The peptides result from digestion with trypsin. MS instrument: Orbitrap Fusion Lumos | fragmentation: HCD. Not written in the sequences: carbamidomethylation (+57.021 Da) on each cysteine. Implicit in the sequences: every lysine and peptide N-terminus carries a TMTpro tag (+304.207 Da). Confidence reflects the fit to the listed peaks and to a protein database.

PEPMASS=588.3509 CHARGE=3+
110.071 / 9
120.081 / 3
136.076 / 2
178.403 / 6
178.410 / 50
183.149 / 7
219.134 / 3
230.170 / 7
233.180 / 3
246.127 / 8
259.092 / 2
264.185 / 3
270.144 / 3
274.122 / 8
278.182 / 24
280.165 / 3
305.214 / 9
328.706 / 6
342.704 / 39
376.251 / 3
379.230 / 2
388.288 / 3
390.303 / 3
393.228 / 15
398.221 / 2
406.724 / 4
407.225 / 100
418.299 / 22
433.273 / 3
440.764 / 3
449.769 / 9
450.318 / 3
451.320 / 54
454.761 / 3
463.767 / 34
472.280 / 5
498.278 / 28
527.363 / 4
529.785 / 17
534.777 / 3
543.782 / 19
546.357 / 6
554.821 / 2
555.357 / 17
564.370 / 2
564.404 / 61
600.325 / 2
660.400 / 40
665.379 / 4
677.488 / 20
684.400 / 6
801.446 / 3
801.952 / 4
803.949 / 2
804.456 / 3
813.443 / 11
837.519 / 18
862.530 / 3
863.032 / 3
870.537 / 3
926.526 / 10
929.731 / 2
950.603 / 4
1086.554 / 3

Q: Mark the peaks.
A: 407.225 -> b4^2, 564.404 -> y2, 451.320 -> y1, 342.704 -> b3^2, 463.767 -> b5^2, 278.182 -> b2^2, 418.299 -> b1, 677.488 -> y3, 543.782 -> b6^2, 837.519 -> y4, 555.357 -> b2, 813.443 -> b4, 926.526 -> b5, 110.071 -> imm. H, 305.214 -> cleaved tag, 274.122 -> internal-LC, 246.127 -> internal-LC-CO, 684.400 -> b3, 950.603 -> y5, 527.363 -> a2, 1086.554 -> b6, 454.761 -> b5-H2O^2, 390.303 -> a1, 534.777 -> b6-H2O^2, 259.092 -> internal-EE, 600.325 -> b7^2, 398.221 -> b4-H2O^2

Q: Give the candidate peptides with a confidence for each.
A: LHEELCILK
Posterior probability: 99%

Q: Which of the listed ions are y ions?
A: y1, y2, y3, y4 and y5.

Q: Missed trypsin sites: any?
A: No missed cleavages.

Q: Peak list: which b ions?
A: b1, b2, b3, b4, b5, b6 and b7.